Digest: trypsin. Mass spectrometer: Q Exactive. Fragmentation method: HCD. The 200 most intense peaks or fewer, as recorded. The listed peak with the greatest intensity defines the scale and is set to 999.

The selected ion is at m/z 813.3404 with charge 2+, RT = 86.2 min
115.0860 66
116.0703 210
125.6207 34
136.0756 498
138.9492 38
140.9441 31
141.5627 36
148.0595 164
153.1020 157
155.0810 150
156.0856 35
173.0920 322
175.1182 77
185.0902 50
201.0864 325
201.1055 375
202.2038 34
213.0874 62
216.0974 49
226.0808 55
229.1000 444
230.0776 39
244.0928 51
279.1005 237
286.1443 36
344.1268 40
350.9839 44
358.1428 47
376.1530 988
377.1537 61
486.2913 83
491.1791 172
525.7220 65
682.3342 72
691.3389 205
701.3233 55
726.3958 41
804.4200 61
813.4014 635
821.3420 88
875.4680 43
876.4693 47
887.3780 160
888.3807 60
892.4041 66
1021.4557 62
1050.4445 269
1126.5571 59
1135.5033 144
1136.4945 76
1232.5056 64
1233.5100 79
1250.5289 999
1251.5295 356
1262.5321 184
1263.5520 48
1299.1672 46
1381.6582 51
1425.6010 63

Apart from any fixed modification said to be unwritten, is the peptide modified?
Nope.

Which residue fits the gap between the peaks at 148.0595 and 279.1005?
Observed difference: 131.0410. Matching residue: methionine (M). Residue mass: 131.0405.

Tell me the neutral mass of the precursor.
1624.666 Da, found by subtracting 1.00728 from the m/z and multiplying the difference by 2.

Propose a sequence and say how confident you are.
#1 AEYGEDRVTNDPME | secure

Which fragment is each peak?
- y1, 148.0595
- y2, 279.1005
- y3, 376.1530
- y4, 491.1791
- y11, 1262.5321
- y12, 1425.6010
- b2, 201.0864
- b7, 821.3420
- b9, 1021.4557
- b10, 1135.5033
- b11, 1250.5289
- y3-H2O, 358.1428
- b11-H2O, 1232.5056
- b11-NH3, 1233.5100
- a2, 173.0920
- int. DP-CO, 185.0902
- int. PM-CO, 201.1055
- int. DP, 213.0874
- int. TN, 216.0974
- int. PM, 229.1000
- int. ND, 230.0776
- int. DPM, 344.1268
- immonium Y, 136.0756
- y3 isotope, 377.1537
- b11 isotope, 1251.5295

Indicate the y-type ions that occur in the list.
y1, y2, y3, y4, y11 and y12.

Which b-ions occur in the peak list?
b2, b7, b9, b10 and b11.

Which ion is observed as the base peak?
m/z: 1250.5289 | Ion: b11 | Description: the first 11 residues (AEYGEDRVTND), charge 1+